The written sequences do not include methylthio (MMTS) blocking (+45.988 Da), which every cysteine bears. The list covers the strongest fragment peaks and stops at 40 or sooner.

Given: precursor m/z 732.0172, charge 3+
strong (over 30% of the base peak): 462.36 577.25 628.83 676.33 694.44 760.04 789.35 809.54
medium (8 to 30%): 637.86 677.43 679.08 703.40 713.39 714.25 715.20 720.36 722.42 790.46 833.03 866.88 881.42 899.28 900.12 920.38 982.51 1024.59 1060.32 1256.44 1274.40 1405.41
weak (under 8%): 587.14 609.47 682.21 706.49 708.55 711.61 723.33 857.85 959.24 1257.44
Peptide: VLNEEQSEMLTMLVDPMSK, probability 0.90
Mods: none; Elemental formula: C92H156N22O33S3; Error: -3.2 ppm; Share of listed intensity explained: 78%; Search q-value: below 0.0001; Species: Bemisia tabaci; Observed mass: 2193.030 Da; Order not fixed by the main ion series: V1-Q6, S7-M9, P16-S18
Interpreted peaks: 462.36 is y4, 577.25 is y5, 587.14 is b10++, 628.83 is b11-H2O++, 637.86 is b11++, 676.33 is y6, 677.43 is y6 isotope, 694.44 is b12-H2O++, 703.40 is b12++, 713.39 is b6, 760.04 is b13++, 789.35 is y7, 790.46 is y7 isotope, 809.54 is b14++, 857.85 is b15-H2O++, 866.88 is b15++, 920.38 is y8, 982.51 is y17-H2O++, 1024.59 is b18++, 1060.32 is b9, 1274.40 is b11, 1405.41 is b12

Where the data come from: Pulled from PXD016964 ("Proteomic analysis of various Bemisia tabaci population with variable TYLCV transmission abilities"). Sampled organism(s): Bemisia tabaci. Recorded for this sample: material: whole adult insects; medium: cotton seedlings. The peptides come from proteins digested with trypsin. Instrument = LTQ Orbitrap Velos. Low-resolution MS/MS; allow 0.5 m/z on fragment masses.